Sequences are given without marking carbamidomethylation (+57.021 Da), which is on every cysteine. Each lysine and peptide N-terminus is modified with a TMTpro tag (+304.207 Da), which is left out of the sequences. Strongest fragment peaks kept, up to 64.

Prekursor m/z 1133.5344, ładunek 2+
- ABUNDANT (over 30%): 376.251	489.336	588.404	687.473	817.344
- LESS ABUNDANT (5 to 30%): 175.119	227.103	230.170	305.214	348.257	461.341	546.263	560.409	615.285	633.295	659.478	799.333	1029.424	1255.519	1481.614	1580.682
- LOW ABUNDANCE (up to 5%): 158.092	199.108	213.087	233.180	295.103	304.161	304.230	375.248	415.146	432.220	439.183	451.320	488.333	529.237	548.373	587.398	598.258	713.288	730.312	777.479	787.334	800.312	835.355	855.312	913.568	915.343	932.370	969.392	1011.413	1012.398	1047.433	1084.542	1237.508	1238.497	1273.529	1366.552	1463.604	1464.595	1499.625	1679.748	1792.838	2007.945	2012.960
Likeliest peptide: ALVVPEPEPDSDS(+79.97)NQER
Assignment confidence: likely
Other possibilities: ALVVPEPEPDS(+79.97)DSNQER [long shot]
Too few site-determining ions to place the modification firmly.
Organism: Mus musculus
Measured neutral mass: 2265.054 Da
Annotated peaks for the leading candidate:
mz,ion
489.336,b2
588.404,b3
376.251,b1
817.344,y7-H3PO4
687.473,b4
615.285,y5-H3PO4
1481.614,y13-H3PO4
1029.424,y9-H3PO4
1255.519,y11-H3PO4
348.257,a1
560.409,a3
305.214,intact tag
461.341,a2
546.263,y4
175.119,y1
227.103,int(PE)
659.478,a4
1580.682,y14-H3PO4
529.237,y4-NH3
730.312,y6-H3PO4
199.108,int(PE-CO)
415.146,int(PDSD)
304.161,y2
158.092,y1-NH3
432.220,y3
913.568,b6
1679.748,y15-H3PO4
213.087,int(PD)
1792.838,y16-H3PO4
439.183,int(PEPD)
932.370,y8-H3PO4
1084.542,precursor-H3PO4^2+

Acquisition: The sample comes from Mus musculus. Sample conditions: run type: fraction series; material: leukemia cells from xenograft; health: CRLF2-rearranged Ph-like B-cell acute lymphoblastic leukemia; treatment: ruxolitinib in vivo; extract: TiO2 phosphopeptide enrichment; mixed channels: ruxolitinib 0, 3, 7, 28, 56 days in two xenograft models; fraction: 10. The proteins were cleaved with trypsin. Measured on Q Exactive HF (HCD).